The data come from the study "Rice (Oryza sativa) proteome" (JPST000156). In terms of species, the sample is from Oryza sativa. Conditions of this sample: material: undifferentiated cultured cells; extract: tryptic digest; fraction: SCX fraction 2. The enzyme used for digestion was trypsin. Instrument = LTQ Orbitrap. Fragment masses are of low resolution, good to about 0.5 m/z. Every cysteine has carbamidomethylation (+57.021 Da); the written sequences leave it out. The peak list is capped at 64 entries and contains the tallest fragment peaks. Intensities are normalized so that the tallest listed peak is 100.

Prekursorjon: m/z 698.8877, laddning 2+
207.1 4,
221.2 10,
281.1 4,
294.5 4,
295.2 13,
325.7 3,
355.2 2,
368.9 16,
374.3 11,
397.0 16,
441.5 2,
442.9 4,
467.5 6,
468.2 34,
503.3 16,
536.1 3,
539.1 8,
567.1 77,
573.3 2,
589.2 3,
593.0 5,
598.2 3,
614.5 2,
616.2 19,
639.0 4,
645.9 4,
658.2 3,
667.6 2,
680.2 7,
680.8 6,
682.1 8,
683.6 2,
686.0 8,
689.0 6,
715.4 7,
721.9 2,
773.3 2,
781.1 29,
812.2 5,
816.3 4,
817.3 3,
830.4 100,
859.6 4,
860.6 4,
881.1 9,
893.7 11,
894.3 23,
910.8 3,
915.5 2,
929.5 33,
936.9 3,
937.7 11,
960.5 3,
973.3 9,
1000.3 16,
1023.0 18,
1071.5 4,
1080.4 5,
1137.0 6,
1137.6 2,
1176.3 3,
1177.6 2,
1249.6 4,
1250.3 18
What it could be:
1. [Gln->pyro-Glu]-QTLAAVDVLEGGLK | 99%
Modified residues: cyclisation to pyroglutamate on the N-terminus | Elemental formula: C62H105N15O21 | Theoretical neutral mass: 1395.7609 Da | Intensity explained: 68% | Bond coverage: 10 of 13 | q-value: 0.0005 | Stretches of unproven order: Q1-L3, G12-L13
Ion assignments: y4 374.3 | y5 +E 503.3 | y6 +L 616.2 | y7 +V 715.4 | y8 +D 830.4 | y9 +V 929.5 | y10 +A 1000.3 | y11 +A 1071.5 | y11++ 536.1 | b4 397.0 | b5 +A 468.2 | b6 +V 567.1 | b7 +D 682.1 | b8 +V 781.1 | b9 +L 894.3 | b11 +EG 1080.4 | b13 +GL 1250.3 | y6-H2O 598.2 | y8-H2O 812.2 | a4 368.9 | a6 539.1